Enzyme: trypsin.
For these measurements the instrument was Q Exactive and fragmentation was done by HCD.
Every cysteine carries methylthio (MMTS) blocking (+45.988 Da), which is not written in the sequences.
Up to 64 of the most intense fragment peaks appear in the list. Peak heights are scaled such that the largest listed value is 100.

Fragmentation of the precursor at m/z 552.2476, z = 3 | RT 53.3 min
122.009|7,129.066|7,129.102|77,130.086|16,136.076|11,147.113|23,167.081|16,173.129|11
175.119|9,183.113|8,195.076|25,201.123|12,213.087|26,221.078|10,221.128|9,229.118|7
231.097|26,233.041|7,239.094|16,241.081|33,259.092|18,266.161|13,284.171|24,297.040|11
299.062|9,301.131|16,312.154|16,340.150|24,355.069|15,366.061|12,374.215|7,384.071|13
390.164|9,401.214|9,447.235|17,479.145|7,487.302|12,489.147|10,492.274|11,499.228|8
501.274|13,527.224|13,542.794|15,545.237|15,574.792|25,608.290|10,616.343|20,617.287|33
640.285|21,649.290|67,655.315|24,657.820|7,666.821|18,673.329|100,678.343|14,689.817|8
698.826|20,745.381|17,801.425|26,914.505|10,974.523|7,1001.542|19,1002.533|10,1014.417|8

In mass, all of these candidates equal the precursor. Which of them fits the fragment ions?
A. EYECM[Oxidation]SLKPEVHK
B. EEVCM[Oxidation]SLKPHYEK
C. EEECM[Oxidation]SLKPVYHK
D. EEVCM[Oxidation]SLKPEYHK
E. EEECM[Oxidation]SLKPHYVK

Answer: D (EEVCM[Oxidation]SLKPEYHK).

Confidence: confident
Interpreted peaks:
y1: 147.11
y2: 284.17
y3: 447.24
y5: 673.33
y6: 801.43
y6²⁺: 401.21
y7: 914.51
y8: 1001.54
y8²⁺: 501.27
y9²⁺: 574.79
y10²⁺: 649.29
y11²⁺: 698.83
b2: 259.09
y1-H2O: 129.10
y1-NH3: 130.09
y2-H2O: 266.16
y5-H2O: 655.32
y8-H2O²⁺: 492.27
y9-CH4SO²⁺: 542.79
y10-CH4SO²⁺: 617.29
y10-H2O²⁺: 640.29
y11-CH4SO²⁺: 666.82
y11-H2O²⁺: 689.82
b2-H2O: 241.08
b3-H2O: 340.15
b4-H2O: 489.15
a2: 231.10
internal SL-CO: 173.13
internal SL-H2O: 183.11
internal SL: 201.12
internal EV: 229.12
internal CM[Oxidation]: 297.04
internal YH: 301.13
internal CM[Oxidation]S-H2O: 366.06
internal CM[Oxidation]S: 384.07
internal PEY: 390.16
internal PEYH: 527.22
imm(Y): 136.08